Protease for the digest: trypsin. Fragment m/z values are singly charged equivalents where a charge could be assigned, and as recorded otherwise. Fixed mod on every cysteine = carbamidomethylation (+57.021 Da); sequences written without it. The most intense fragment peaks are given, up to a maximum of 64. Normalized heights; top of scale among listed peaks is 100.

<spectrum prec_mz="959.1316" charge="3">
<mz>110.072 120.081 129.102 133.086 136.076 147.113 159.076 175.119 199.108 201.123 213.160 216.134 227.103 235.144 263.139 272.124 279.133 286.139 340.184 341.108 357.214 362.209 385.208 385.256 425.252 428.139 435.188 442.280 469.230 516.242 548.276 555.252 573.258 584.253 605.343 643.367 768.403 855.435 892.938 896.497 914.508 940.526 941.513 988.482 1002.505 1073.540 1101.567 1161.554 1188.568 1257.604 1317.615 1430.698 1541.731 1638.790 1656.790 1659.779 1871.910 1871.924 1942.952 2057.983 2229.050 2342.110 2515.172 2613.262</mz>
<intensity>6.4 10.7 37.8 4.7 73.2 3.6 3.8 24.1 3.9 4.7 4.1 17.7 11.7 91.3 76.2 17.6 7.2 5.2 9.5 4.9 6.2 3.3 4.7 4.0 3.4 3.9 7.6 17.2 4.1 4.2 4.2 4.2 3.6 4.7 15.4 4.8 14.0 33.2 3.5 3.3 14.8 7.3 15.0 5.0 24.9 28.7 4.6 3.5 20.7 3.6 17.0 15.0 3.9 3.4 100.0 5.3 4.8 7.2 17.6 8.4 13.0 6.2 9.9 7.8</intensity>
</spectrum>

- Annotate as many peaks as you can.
  immonium F 120.081
immonium Y 136.076
int. AS 159.076
y1 175.119
int. PE-CO 199.108
int. SK 216.134
int. PE 227.103
a2 235.144
b2 263.139
int. VGD 272.124
int. GDL 286.139
int. PEL 340.184
b3 362.209
int. VGDL 385.208
y3 385.256
y4-NH3 425.252
int. YVGD 435.188
y4 442.280
int. PELE 469.230
b5-H2O 516.242
int. PELED 584.253
y5 605.343
y6 768.403
y7 855.435
y15(2+) 892.938
y8 1002.505
y9 1073.540
y10 1188.568
y23(2+) 1257.604
y11 1317.615
y12 1430.698
y14-H2O 1638.790
y14 1656.790
y16 1871.924
y17 1942.952
y18 2057.983
y20 2229.050
y21 2342.110
y24 2613.262

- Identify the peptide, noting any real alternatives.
  1) VYVGDLGNN[Deamidated]ASKPELEDAFSYYGPLR - 85%
2) VYVGDLGN[Deamidated]NASKPELEDAFSYYGPLR - 15%